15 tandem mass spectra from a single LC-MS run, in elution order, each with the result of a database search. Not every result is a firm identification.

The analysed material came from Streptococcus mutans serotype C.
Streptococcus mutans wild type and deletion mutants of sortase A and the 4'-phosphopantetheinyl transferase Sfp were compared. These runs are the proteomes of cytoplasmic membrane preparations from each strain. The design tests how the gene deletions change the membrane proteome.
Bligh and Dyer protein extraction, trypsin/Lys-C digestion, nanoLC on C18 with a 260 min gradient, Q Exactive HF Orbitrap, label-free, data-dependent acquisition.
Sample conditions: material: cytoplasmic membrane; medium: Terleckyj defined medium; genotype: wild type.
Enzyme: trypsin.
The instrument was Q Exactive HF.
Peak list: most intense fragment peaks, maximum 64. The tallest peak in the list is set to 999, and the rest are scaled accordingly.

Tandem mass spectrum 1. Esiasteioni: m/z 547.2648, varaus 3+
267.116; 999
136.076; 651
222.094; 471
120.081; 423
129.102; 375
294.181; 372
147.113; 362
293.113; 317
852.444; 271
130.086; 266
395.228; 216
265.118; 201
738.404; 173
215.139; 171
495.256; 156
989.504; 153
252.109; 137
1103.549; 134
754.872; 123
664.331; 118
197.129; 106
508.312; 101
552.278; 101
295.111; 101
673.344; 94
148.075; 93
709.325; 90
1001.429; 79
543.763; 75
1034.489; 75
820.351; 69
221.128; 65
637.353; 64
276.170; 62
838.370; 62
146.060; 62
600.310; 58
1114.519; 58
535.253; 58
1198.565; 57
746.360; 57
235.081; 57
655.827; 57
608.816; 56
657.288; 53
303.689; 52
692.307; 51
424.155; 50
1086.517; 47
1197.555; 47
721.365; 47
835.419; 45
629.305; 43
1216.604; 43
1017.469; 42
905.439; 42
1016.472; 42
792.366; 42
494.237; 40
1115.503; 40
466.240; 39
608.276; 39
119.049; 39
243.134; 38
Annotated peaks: 267.116 -> a2, 136.076 -> imm(Y), 120.081 -> imm(F), 129.102 -> y1-18, 294.181 -> y2, 147.113 -> y1, 293.113 -> int YE, 852.444 -> y7, 130.086 -> y1-17, 395.228 -> y3, 265.118 -> int YE-28, 738.404 -> y6, 215.139 -> int LT, 495.256 -> y8^2, 989.504 -> y8, 252.109 -> int NH, 1103.549 -> y9, 754.872 -> y12^2, 664.331 -> y11-18^2, 197.129 -> int LT-18, 508.312 -> y4, 552.278 -> y9^2, 295.111 -> b2, 673.344 -> y11^2, 543.763 -> y9-17^2, 637.353 -> y5, 276.170 -> y2-18, 600.310 -> y10-17^2, 746.360 -> y12-17^2, 608.816 -> y10^2, 424.155 -> b3, 1086.517 -> y9-17, 835.419 -> y7-17, 494.237 -> int EINH, 243.134 -> int EI
Match: MYEINHNTELTFK 0.99

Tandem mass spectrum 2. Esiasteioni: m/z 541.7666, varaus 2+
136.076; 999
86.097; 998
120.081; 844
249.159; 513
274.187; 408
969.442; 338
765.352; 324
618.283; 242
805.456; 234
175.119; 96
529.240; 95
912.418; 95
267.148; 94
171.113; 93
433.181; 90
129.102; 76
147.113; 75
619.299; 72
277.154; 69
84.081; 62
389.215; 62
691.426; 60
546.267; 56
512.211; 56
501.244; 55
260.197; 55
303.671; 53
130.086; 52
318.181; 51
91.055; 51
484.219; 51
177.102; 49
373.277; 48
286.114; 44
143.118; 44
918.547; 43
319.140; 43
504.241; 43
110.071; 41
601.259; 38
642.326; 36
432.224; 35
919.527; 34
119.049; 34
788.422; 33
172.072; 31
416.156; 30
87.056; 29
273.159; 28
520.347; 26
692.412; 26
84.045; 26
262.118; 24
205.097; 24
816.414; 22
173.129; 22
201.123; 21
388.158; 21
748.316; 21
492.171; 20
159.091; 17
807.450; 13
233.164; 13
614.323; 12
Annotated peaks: 86.097 -> imm(L/I), 120.081 -> imm(F), 274.187 -> y2, 969.442 -> y8, 765.352 -> y6, 618.283 -> y5, 175.119 -> y1, 912.418 -> y7, 171.113 -> b2, 389.215 -> y3, 318.181 -> b3, 177.102 -> int GF-28, 143.118 -> a2, 504.241 -> y4, 601.259 -> y5-17, 87.056 -> imm(N), 262.118 -> int FN, 205.097 -> int GF, 492.171 -> int FNDD
Match: IGFFNDDVR 0.99

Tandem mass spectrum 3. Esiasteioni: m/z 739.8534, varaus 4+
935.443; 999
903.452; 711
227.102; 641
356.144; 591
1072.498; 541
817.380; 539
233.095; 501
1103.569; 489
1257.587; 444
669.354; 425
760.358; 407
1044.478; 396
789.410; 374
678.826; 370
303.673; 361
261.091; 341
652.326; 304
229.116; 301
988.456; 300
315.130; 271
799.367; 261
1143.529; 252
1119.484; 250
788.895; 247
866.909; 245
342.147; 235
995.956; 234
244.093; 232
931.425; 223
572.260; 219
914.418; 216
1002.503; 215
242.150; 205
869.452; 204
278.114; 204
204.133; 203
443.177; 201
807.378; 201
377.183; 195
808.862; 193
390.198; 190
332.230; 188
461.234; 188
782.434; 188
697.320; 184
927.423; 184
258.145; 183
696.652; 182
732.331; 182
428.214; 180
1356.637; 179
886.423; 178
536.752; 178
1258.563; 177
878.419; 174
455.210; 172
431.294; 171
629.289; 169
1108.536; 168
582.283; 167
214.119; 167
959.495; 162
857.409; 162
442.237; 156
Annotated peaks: 903.452 -> y8, 233.095 -> a2, 1103.569 -> y10, 789.410 -> y7, 261.091 -> b2, 315.130 -> int QGE, 342.147 -> b3-18, 1002.503 -> y9, 204.133 -> y2, 332.230 -> y3, 927.423 -> b16^2, 886.423 -> y8-17, 431.294 -> y4, 1108.536 -> y20-18^2
Match: EMVEFSAQAYHQGEFVTVNNEDVKGK 0.90

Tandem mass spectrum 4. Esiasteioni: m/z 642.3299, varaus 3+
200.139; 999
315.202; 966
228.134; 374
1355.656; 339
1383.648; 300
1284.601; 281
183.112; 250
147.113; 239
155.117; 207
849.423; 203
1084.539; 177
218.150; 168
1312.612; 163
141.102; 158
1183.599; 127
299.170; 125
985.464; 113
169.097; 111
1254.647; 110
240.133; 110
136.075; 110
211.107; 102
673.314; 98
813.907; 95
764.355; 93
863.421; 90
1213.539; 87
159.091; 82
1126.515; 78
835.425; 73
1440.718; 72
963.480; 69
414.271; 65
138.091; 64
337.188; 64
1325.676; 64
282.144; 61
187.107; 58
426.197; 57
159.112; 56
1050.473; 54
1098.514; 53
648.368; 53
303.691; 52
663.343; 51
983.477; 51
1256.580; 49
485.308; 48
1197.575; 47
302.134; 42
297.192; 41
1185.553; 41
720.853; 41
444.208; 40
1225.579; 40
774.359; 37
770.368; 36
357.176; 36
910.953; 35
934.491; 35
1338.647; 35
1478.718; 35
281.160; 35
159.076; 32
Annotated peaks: 200.139 -> y2-18, 183.112 -> y3^2, 147.113 -> y1, 218.150 -> y2, 299.170 -> b3, 813.907 -> y13^2, 282.144 -> b3-17, 770.368 -> y6, 281.160 -> b3-18
Match: GLQKSEQREVEEFFAK 0.90

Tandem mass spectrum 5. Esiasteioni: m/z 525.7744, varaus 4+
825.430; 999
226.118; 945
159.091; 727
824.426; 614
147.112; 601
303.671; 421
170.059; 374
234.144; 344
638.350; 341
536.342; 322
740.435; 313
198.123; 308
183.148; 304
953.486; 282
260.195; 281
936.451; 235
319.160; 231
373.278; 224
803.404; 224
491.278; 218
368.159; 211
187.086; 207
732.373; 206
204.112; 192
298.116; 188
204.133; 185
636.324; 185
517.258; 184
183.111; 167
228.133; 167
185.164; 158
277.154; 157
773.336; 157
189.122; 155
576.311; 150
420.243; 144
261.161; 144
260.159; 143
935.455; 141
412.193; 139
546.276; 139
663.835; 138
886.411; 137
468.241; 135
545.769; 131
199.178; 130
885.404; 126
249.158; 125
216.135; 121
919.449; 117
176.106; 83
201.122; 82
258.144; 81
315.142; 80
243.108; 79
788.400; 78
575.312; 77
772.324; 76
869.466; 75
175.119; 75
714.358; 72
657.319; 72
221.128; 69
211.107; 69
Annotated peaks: 147.112 -> y1, 536.342 -> y4, 740.435 -> y6, 260.195 -> y2, 373.278 -> y3, 228.133 -> b2, 260.159 -> y4-17^2, 869.466 -> y7, 211.107 -> b2-17
Match: INQMKKDEPFEGFYLIK 0.90

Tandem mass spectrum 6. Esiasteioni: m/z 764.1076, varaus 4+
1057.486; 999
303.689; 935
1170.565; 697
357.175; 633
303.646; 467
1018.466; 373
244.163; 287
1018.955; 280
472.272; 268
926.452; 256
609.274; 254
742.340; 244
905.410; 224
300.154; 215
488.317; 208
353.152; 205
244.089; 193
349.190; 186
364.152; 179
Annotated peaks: 1018.466 -> y18^2, 609.274 -> y5, 742.340 -> b6, 905.410 -> b7, 353.152 -> b3, 349.190 -> y3
Match: TNHEFIYITDGKGWDSDKSHLMEAMK 0.60

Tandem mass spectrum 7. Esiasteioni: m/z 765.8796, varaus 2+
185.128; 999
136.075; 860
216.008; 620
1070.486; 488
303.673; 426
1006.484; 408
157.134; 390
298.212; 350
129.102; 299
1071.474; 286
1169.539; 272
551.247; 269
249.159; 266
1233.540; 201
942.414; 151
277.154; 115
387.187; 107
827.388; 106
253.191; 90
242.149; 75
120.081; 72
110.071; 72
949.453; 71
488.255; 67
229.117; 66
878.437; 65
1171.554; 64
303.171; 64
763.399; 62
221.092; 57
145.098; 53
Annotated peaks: 185.128 -> b2, 136.075 -> imm(Y), 1070.486 -> y9, 1006.484 -> y9-64, 157.134 -> a2, 298.212 -> b3, 129.102 -> y1-18, 1169.539 -> y10-64, 551.247 -> y4, 249.159 -> int LY-28, 1233.540 -> y10, 942.414 -> y7, 277.154 -> int LY, 387.187 -> y3-17, 827.388 -> y6, 949.453 -> y8-64, 763.399 -> y6-64, 221.092 -> int YG
Match: LALYGADYLM(+15.99)QEK 0.99

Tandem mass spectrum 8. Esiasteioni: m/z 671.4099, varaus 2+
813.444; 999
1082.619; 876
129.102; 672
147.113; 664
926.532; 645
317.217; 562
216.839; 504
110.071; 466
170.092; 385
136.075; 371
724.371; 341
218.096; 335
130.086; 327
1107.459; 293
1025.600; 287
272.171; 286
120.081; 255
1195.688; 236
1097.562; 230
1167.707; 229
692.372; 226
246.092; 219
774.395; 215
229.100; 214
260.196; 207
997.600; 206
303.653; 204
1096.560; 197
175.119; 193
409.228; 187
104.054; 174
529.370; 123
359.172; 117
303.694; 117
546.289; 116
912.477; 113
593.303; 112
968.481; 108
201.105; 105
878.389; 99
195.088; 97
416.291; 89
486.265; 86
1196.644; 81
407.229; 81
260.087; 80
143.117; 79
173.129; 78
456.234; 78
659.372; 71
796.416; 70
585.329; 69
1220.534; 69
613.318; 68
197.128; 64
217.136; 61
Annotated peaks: 813.444 -> b7, 1082.619 -> b10, 129.102 -> y1-18, 147.113 -> y1, 926.532 -> b8, 317.217 -> y3, 130.086 -> y1-17, 1025.600 -> b9, 1195.688 -> b11, 1167.707 -> y11-18, 260.196 -> y2, 997.600 -> a9, 529.370 -> y5, 416.291 -> y4, 486.265 -> b4, 407.229 -> b7^2, 796.416 -> b7-17, 585.329 -> b5
Match: RVTEVLDLVGLK 0.99

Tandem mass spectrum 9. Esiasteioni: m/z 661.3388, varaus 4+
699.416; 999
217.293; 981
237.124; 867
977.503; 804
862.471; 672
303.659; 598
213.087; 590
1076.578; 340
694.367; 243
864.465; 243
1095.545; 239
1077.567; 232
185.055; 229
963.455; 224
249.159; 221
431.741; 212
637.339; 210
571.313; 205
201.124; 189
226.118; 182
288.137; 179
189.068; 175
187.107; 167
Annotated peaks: 699.416 -> y6, 977.503 -> y8, 862.471 -> y7, 1076.578 -> y9, 963.455 -> b9-18, 431.741 -> y7^2, 637.339 -> int PRPSAQ, 288.137 -> int GMV
Match: EDDLPRPSAQGLGMVVDYPEGLRK 0.60

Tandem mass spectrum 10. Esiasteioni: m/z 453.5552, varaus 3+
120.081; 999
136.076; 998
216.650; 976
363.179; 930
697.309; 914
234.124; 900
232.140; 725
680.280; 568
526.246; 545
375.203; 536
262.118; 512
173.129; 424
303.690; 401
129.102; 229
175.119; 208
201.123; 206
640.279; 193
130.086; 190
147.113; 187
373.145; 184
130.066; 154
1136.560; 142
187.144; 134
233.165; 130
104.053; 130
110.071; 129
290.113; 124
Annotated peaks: 120.081 -> imm(F), 136.076 -> imm(Y), 363.179 -> y3, 697.309 -> y6, 234.124 -> a2, 232.140 -> y2, 680.280 -> y6-17, 526.246 -> y4, 375.203 -> b3, 262.118 -> b2, 173.129 -> int LS-28, 175.119 -> y1, 201.123 -> int LS, 640.279 -> y5, 104.053 -> imm(M)
Match: NFLSTVGNYMGR 0.99

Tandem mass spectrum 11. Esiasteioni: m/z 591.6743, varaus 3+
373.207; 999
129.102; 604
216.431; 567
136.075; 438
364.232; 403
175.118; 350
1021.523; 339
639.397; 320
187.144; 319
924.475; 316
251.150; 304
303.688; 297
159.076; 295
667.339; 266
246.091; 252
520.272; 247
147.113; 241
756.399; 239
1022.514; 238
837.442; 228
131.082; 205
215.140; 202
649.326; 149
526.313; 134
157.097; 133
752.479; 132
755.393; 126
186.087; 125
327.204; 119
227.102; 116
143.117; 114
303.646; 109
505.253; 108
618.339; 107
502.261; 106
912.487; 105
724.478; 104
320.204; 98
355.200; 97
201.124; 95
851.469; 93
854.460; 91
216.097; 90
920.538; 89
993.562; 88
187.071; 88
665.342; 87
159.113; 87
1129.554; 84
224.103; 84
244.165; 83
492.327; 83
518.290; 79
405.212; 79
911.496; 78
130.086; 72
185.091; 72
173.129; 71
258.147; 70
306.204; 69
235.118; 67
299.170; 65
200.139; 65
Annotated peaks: 373.207 -> y3, 129.102 -> y1-18, 364.232 -> int LHL, 1021.523 -> y9, 639.397 -> b5, 924.475 -> y8, 667.339 -> y5, 520.272 -> y4, 147.113 -> y1, 837.442 -> y7, 649.326 -> y5-18, 526.313 -> b4, 752.479 -> b6, 502.261 -> y4-18, 320.204 -> b5^2, 355.200 -> y3-18, 492.327 -> int KLHL, 405.212 -> int SGIF, 130.086 -> y1-17, 258.147 -> y2-18
Match: FKLHLIPSGIFFPEK 0.99

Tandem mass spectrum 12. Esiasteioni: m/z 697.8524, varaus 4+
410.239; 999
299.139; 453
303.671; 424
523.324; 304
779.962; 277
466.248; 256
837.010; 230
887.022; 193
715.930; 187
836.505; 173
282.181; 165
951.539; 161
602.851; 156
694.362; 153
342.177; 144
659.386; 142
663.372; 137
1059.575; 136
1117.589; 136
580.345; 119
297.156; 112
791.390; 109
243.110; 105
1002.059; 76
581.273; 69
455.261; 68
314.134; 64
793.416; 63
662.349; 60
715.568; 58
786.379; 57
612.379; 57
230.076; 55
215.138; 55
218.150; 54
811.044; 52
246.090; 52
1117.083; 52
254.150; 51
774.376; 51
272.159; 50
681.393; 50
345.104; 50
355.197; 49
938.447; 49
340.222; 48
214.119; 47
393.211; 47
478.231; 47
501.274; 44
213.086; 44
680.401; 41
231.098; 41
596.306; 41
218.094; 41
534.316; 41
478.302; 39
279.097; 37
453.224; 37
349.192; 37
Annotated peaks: 299.139 -> a2, 779.962 -> y13^2, 837.010 -> y14^2 M+1, 887.022 -> y15^2, 715.930 -> y12^2, 836.505 -> y14^2, 951.539 -> y16^2, 602.851 -> y10^2, 659.386 -> y11^2, 1059.575 -> y18^2, 1117.589 -> y19^2 M+1, 1002.059 -> y17^2, 612.379 -> y5, 1117.083 -> y19^2, 345.104 -> int DND, 355.197 -> y6-18^2, 534.316 -> y9^2
Match: YYDNDDTETLQILHAIRDNLPLR 0.99

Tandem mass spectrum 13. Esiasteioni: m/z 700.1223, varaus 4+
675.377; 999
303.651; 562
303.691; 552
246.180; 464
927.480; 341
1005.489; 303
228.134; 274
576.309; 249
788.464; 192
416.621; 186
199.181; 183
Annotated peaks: 675.377 -> b7, 246.180 -> y2, 927.480 -> y7, 1005.489 -> y16^2, 576.309 -> b6, 788.464 -> b8
Match: AKATGFVIPTWQEALQEFYKQDVK 0.60

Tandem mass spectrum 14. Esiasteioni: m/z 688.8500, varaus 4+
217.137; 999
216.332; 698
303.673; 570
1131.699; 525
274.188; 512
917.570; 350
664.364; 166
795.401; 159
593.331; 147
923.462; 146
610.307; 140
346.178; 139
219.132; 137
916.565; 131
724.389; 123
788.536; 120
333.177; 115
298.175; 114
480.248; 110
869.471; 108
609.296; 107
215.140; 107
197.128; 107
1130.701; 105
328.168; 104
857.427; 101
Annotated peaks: 664.364 -> y6, 795.401 -> y7, 593.331 -> y5, 923.462 -> y9, 333.177 -> y3, 480.248 -> y4
Match: AIPVTTIETDLDTAKEMGAMALFGEK 0.60

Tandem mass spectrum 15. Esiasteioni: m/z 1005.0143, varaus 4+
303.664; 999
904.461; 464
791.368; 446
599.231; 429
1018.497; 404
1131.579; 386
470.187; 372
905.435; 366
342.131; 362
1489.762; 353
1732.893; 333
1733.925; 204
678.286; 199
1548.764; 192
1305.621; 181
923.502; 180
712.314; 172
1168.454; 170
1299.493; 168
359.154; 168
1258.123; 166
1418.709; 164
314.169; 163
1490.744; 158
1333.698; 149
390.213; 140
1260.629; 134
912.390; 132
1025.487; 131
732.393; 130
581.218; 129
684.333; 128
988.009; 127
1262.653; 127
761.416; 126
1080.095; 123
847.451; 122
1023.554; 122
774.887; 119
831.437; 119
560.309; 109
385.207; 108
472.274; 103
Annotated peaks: 904.461 -> b8, 791.368 -> b7, 599.231 -> int PDEQE, 1018.497 -> b9, 1131.579 -> b10, 470.187 -> int PDEQ, 1732.893 -> y16, 1548.764 -> y14, 923.502 -> y17^2, 712.314 -> int PDEQEL, 359.154 -> int ADTA, 314.169 -> int ELA, 1333.698 -> y12, 1260.629 -> b11, 988.009 -> y18^2, 1262.653 -> y11, 1080.095 -> y20^2, 847.451 -> y7, 1023.554 -> y19^2, 774.887 -> y14^2, 831.437 -> y15^2, 560.309 -> b5, 385.207 -> int AEIA, 472.274 -> y4
Match: LIFADC(+57.02)AINIEPDEQELAEIAINTADTAKIFDIDPK 0.90